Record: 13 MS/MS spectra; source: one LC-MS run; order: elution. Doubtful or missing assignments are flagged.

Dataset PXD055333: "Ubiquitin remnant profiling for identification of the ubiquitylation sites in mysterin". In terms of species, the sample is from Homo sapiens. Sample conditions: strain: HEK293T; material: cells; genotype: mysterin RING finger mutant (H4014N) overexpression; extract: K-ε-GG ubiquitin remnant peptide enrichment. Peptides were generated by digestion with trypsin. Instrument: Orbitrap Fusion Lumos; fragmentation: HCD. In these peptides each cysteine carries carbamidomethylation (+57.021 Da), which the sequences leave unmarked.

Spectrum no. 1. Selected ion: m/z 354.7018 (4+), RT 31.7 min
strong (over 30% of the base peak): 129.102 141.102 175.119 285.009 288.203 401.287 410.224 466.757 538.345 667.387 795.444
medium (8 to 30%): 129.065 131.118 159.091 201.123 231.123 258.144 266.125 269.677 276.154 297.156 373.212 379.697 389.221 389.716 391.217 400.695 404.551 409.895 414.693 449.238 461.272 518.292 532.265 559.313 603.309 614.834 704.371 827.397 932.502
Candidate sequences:
1. IQK[+114.0429]HQEHILR, probability 99%
Modified residues: a diglycine remnant of ubiquitin on K3 | Matched intensity: 47% | Bond coverage: 7 of 9 | Organism: Homo sapiens | Observed mass: 1414.778 Da | Residues whose order the peaks leave open: I1-K3
Ion assignments: {"288.203": "y2", "401.287": "y3", "466.757": "y7++", "795.444": "y6", "175.119": "y1", "538.345": "y4", "667.387": "y5", "932.502": "y7", "389.716": "y6-NH3++", "269.677": "y4++", "389.221": "y6-H2O++", "266.125": "internal-HQ"}

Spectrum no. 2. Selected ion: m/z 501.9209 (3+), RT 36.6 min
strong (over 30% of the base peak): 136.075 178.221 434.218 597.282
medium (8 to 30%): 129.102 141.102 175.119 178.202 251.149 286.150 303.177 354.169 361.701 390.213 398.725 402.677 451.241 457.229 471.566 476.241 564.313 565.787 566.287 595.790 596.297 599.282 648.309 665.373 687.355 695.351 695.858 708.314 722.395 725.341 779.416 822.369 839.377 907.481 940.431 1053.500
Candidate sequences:
1. K[+114.0429]AHLTNQYMQR, probability 99%
Modified residues: a diglycine remnant of ubiquitin on K1 | Matched intensity: 59% | Bond coverage: 9 of 10 | Organism: Homo sapiens | Observed mass: 1502.741 Da | Residues whose order the peaks leave open: K1-A2
Ion assignments: {"597.282": "y4", "434.218": "y3", "136.075": "immonium Y", "303.177": "y2", "175.119": "y1", "725.341": "y5", "708.314": "y5-NH3", "940.431": "y7", "451.241": "b3", "779.416": "b6", "286.150": "y2-NH3", "907.481": "b7", "839.377": "y6", "665.373": "b5", "251.149": "internal-HL", "390.213": "b6++", "596.297": "y9++ isotope", "595.790": "y9++"}

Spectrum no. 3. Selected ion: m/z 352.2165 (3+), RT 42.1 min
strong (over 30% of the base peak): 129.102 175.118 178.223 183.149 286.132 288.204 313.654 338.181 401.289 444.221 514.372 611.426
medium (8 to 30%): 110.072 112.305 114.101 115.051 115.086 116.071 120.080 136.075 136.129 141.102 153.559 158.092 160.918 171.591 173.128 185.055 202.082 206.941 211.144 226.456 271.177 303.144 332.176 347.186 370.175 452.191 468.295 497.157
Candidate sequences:
1. SNK[+114.0429]PIILR, probability 99%
Modified residues: a diglycine remnant of ubiquitin on K3 | Matched intensity: 39% | Bond coverage: 6 of 7 | Organism: Homo sapiens | Observed mass: 1053.628 Da | Residues whose order the peaks leave open: S1-N2
Ion assignments: {"401.289": "y3", "175.118": "y1", "611.426": "y5", "288.204": "y2", "514.372": "y4", "444.221": "b3", "202.082": "b2", "271.177": "y2-NH3", "158.092": "y1-NH3", "185.055": "b2-NH3"}

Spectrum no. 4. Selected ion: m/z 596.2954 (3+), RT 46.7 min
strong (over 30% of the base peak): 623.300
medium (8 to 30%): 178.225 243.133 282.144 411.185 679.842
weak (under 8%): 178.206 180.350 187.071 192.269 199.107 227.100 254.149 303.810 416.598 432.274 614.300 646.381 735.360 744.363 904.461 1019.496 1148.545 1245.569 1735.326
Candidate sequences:
1. EGLELPEDEEEK[+114.0429]KK, probability 50%
2. EGLELPEDEEEKK[+114.0429]K, probability 45%
Localization is not certain.
Observed mass: 1785.864 Da
Ion assignments, assuming the first: {"623.300": "y9++", "679.842": "y10++", "411.185": "b4-H2O", "243.133": "internal-LE", "282.144": "b3-H2O", "744.363": "y11++", "1019.496": "y7", "735.360": "y11-H2O++", "614.300": "y9-H2O++", "187.071": "b2", "1148.545": "y8", "646.381": "y4", "227.100": "internal-PE", "199.107": "internal-PE-CO"}

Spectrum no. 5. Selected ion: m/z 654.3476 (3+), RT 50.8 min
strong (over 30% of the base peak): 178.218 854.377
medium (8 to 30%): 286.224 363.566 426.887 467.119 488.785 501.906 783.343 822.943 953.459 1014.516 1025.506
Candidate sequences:
1. QKLDPK[+114.0429]IAVAAQNCYK, probability 40%
2. QK[+114.0429]LDPKIAVAAQNCYK, probability 20%
Localization is not certain.
Observed mass: 1960.021 Da
Ion assignments, assuming the first: {"854.377": "y7", "783.343": "y6", "953.459": "y8"}

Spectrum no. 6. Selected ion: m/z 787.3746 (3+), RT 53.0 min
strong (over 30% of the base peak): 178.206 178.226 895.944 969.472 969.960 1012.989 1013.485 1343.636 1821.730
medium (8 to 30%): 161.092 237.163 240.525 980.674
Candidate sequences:
1. STFSFSMTKPSEK[+114.0429]ESEQPAK, probability 35%
2. STFSFSMTKPSEKESEQPAK[+114.0429], probability 20%
Localization is not certain.
Observed mass: 2359.102 Da
Ion assignments, assuming the first: {"1013.485": "y8-NH3", "1343.636": "y11", "895.944": "y15++", "1012.989": "y17++", "969.472": "y16++", "161.092": "a2"}

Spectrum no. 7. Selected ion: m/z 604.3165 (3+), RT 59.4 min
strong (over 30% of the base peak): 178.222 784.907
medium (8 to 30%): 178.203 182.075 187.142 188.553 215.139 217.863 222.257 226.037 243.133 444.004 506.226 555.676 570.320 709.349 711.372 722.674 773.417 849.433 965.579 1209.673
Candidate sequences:
1. IEFYELDKK[+114.0429]ENIR, probability 80%
2. IEFYELDK[+114.0429]KENIR, probability 10%
Localization is not certain.
Organism: Homo sapiens | Observed mass: 1809.928 Da
Ion assignments, assuming the first: {"784.907": "y11++", "849.433": "y12++", "215.139": "a2", "711.372": "y10++", "243.133": "b2"}

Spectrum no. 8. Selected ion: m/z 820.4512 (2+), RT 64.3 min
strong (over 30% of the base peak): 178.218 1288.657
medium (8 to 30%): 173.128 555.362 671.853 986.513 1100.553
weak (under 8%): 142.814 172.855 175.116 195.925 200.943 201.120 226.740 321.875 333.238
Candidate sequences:
1. IAIK[+114.0429]NCDGVPALVR, probability 90%
Modified residues: a diglycine remnant of ubiquitin on K4 | Matched intensity: 27% | Bond coverage: 5 of 13 | Organism: Homo sapiens | Observed mass: 1638.888 Da | Residues whose order the peaks leave open: I1-I3, C6-V9, P10-V13
Ion assignments: {"1100.553": "y10", "555.362": "y5", "986.513": "y9", "671.853": "y11++", "175.116": "y1"}

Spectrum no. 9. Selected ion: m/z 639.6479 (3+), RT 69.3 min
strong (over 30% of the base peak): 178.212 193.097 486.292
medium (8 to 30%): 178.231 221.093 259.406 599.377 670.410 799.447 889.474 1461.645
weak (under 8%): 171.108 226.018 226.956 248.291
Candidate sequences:
1. GYEAK[+114.0429]EYYEALPELK, probability 90%
Modified residues: a diglycine remnant of ubiquitin on K5 | Matched intensity: 40% | Bond coverage: 5 of 14 | Organism: Homo sapiens | Observed mass: 1915.922 Da | Residues whose order the peaks leave open: G1-Y2, E3-Y8, P12-K15
Ion assignments: {"193.097": "a2", "486.292": "y4", "799.447": "y7", "670.410": "y6", "599.377": "y5", "221.093": "b2"}

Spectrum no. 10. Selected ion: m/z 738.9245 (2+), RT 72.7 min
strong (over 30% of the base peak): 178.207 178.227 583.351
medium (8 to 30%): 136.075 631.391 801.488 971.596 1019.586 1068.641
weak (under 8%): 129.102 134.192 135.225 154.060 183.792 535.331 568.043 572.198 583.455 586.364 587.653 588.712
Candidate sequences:
1. [-17.0265]-QSLPPGLAVK[+114.0429]ELK, probability 85%
2. [-17.0265]-QSLPPGLAVKELK[+114.0429], probability 5%
Localization is not certain.
Modified residues: cyclisation to pyroglutamate on the N-terminus and a diglycine remnant of ubiquitin on K10 | Matched intensity: 49% | Bond coverage: 4 of 12 | Organism: Homo sapiens | Observed mass: 1475.834 Da | Residues whose order the peaks leave open: Q1-L3, G6-L7, A8-K13
Ion assignments, assuming the first: {"583.351": "y10++", "1068.641": "y9", "801.488": "y6", "631.391": "y11-NH3++", "971.596": "y8", "129.102": "y1-H2O"}

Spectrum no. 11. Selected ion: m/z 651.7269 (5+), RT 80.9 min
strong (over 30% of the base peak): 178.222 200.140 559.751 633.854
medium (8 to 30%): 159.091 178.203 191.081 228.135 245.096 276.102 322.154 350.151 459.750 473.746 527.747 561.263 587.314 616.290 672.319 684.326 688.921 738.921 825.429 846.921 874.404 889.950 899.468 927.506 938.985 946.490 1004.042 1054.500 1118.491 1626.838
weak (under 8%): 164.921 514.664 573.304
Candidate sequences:
1. NIGSNRPLSPHITIYSWSLPM[+15.9949]AMSICHR, probability 55%
Observed mass: 3253.598 Da
Ion assignments: {"559.751": "y9++", "200.140": "a2", "1118.491": "y9", "874.404": "y7", "1054.500": "y9-CH4SO", "527.747": "y9-CH4SO++", "672.319": "y5", "159.091": "immonium W", "228.135": "b2", "322.154": "internal-SPH", "587.314": "b11++", "616.290": "y10++"}

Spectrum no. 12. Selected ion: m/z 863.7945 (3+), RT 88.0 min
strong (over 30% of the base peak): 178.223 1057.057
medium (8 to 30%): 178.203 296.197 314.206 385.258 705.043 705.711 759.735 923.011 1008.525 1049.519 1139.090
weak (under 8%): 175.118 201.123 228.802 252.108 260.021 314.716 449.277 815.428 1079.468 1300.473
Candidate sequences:
1. LSLYPGDTIK[+114.0429]ASMLDITRDPLR, probability 90%
Modified residues: a diglycine remnant of ubiquitin on K10 | Matched intensity: 41% | Bond coverage: 7 of 21 | Organism: Homo sapiens | Observed mass: 2588.362 Da | Residues whose order the peaks leave open: L1-S2, G6-I9, K10-D19, P20-L21
Ion assignments: {"1057.057": "y18++", "296.197": "b3-H2O", "385.258": "y3", "1008.525": "y17++", "314.206": "b3", "815.428": "y13++", "201.123": "b2", "175.118": "y1"}

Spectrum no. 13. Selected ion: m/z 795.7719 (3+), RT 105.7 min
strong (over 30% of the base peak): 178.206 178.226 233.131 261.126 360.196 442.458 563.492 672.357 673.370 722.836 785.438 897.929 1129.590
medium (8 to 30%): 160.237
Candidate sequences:
1. M[+15.9949]LVPK[+114.0429]LIMAMQTLIPIDEAK, probability 60%
Observed mass: 2384.294 Da
Ion assignments: {"672.357": "y6", "360.196": "b3", "261.126": "b2", "233.131": "a2", "785.438": "y7"}